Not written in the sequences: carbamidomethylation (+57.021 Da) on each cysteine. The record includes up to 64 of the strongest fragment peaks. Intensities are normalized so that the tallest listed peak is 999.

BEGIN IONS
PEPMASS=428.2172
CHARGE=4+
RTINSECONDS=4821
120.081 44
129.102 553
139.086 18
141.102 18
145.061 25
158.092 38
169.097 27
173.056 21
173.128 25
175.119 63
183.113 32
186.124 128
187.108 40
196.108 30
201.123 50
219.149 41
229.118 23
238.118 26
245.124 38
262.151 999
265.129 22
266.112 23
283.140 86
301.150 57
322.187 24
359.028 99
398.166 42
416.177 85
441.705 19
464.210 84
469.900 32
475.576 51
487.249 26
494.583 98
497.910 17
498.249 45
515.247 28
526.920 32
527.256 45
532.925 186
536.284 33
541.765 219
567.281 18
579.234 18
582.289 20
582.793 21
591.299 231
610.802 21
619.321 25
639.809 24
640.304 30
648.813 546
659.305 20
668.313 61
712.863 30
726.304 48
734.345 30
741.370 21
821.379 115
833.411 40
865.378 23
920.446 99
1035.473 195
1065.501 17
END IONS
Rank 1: IDGKDVSIRFDSDSR (very strong, 99%)
Precursor error: +1.0 ppm
Explained intensity: 64%
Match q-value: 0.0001
Source protein: Methylcrotonoyl-CoA carboxylase subunit alpha, mitochondrial (mccc-1, O45430)
Protein's organism: Caenorhabditis elegans
Residues the ladder does not order: S12-D13
Fragment matches:
| m/z | ion |
|---|---|
| 262.151 | y2 |
| 648.813 | y11²⁺ |
| 591.299 | y10²⁺ |
| 541.765 | y9²⁺ |
| 532.925 | y14³⁺ |
| 186.124 | int GK |
| 494.583 | y13³⁺ |
| 416.177 | int DGKD |
| 464.210 | y4 |
| 175.119 | y1 |
| 301.150 | int DGK |
| 475.576 | y12³⁺ |
| 201.123 | a2 |
| 726.304 | y6 |
| 498.249 | y8²⁺ |
| 120.081 | F immonium |
| 187.108 | int VS |
| 245.124 | y2-NH3 |
| 158.092 | y1-NH3 |
| 712.863 | y12²⁺ |
| 640.304 | y11-NH3²⁺ |
| 169.097 | int VS-H2O |
| 145.061 | int DG-CO |
| 639.809 | y11-H2O²⁺ |
| 229.118 | b2 |
| 865.378 | y7-NH3 |
| 741.370 | y13²⁺ |
| 173.056 | int DG |
| 582.793 | y10-H2O²⁺ iso1 |
| 582.289 | y10-H2O²⁺ |
| 441.705 | y7²⁺ |
| 579.234 | y5 |
| 1065.501 | y9-NH3 |

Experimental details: This one is from Caenorhabditis elegans. The study asks how C. elegans encodes a learned salt concentration, and seeks neuronal targets of the kinase PKC-1. Neuron-specific proteins were biotinylated by pan-neuronal TurboID and enriched with streptavidin. Total and phosphopeptide profiles were then compared between pkc-1 loss-of-function mutants and worms expressing gain-of-function pkc-1 pan-neuronally, in triplicate. The protein sample was treated with trypsin for digestion. The measurements used Q Exactive HF as the mass spectrometer and HCD for fragmentation.